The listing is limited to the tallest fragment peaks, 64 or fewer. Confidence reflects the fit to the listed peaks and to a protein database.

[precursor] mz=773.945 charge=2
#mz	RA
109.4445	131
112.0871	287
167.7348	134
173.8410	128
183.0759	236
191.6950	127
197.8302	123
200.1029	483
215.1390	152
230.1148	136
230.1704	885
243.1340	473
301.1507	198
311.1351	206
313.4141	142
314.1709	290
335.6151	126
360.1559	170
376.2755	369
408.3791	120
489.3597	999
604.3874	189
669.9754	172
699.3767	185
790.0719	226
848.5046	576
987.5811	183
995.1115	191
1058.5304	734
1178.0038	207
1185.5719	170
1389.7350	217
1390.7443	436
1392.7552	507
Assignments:
m/z 112.0871: immonium R-NH3
m/z 200.1029: internal AQ
m/z 215.1390: a2+
m/z 230.1148: internal QT
m/z 230.1704: tag ion
m/z 243.1340: b2+
m/z 301.1507: internal AQT
m/z 314.1709: b3+
m/z 360.1559: internal PFD
m/z 376.2755: y1+
m/z 489.3597: y2+
m/z 604.3874: y3+
m/z 699.3767: b6+
m/z 848.5046: y5+
m/z 987.5811: y6-NH3+
m/z 1058.5304: b9+
Top candidate: LEAQTRPFDLK[+229.1629] [99%]
Elemental formula: C67[13C]4H116N17[15N]O20
Calculated mass: 1545.8718 Da
Share of listed intensity explained: 64%
Bond coverage: 6 of 10
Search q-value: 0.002
Residues the ladder does not order: L1-E2, Q4-R6, P7-F8

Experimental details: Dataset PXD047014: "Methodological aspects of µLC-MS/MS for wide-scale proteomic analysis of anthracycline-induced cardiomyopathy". Organism of origin: Oryctolagus cuniculus. Experimental condition: strain: New Zealand White; material: left ventricular myocardium; tmt channels: daunorubicin-treated and saline control, 3 animals each. Protein digestion was performed with trypsin. MS instrument: Q Exactive | fragmentation: HCD.